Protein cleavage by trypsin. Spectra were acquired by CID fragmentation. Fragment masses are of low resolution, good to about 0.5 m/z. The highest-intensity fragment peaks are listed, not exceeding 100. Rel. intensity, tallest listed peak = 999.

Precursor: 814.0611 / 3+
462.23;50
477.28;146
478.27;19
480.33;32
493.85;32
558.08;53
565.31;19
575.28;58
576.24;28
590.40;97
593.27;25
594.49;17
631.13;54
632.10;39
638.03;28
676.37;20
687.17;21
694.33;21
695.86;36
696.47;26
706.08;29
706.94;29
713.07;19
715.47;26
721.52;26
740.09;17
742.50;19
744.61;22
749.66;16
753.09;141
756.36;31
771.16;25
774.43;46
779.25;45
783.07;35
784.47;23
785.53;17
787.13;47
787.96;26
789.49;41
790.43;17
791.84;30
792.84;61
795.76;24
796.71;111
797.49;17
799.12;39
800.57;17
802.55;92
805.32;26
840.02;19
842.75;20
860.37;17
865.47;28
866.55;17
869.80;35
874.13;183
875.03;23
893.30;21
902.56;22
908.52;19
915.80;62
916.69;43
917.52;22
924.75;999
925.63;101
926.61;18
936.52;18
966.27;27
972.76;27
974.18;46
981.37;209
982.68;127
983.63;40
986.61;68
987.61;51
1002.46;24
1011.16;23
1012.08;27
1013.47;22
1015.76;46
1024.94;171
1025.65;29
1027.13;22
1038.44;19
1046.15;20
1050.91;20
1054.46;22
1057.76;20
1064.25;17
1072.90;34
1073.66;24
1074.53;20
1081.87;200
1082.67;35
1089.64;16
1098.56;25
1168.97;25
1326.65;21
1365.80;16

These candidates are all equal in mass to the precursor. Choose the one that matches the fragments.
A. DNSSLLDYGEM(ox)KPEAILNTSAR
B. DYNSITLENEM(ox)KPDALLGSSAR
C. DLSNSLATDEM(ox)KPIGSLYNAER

Option B. The counts of b and y ions that match are 4 for A, 25 for B and 3 for C.

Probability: 0.99
Peaks accounted for: 477.28 (y5) | 590.40 (y6) | 774.43 (y8) | 986.61 (y10) | 753.09 (y14++) | 874.13 (y16++) | 924.75 (y17++) | 981.37 (y18++) | 1024.94 (y19++) | 1081.87 (y20++) | 480.33 (b4) | 593.27 (b5) | 694.33 (b6) | 1326.65 (b11) | 982.68 (b17++) | 462.23 (b4-H2O) | 676.37 (b6-H2O) | 478.27 (y5 isotope) | 987.61 (y10 isotope)